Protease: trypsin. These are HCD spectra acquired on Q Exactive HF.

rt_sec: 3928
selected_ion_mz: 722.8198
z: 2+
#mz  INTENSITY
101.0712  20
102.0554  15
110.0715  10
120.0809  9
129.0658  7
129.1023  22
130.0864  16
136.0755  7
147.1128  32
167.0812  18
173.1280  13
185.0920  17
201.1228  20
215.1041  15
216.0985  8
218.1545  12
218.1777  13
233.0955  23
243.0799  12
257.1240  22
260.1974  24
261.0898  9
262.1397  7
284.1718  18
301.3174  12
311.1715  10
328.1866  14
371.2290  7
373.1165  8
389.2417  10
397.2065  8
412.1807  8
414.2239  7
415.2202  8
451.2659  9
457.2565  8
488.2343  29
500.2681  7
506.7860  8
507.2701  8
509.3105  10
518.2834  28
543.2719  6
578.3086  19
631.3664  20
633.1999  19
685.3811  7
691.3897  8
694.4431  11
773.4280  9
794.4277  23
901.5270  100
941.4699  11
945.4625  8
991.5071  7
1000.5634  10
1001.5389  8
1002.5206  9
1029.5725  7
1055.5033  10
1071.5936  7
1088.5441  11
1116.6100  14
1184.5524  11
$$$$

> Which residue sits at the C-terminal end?
K, lysine.

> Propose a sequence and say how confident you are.
1. EMENM[+15.9949]YIEELK, near certain

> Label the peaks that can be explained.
[(102.06, "a1"), (129.10, "y1-H2O"), (130.09, "y1-NH3"), (136.08, "immonium Y"), (147.11, "y1"), (233.10, "a2"), (243.08, "b2-H2O"), (260.20, "y2"), (261.09, "b2"), (371.23, "y3-H2O"), (389.24, "y3"), (500.27, "y4-H2O"), (518.28, "y4"), (631.37, "y5"), (633.20, "b5-H2O"), (794.43, "y6"), (941.47, "y7"), (991.51, "y8-CH4SO"), (1055.50, "y8"), (1184.55, "y9")]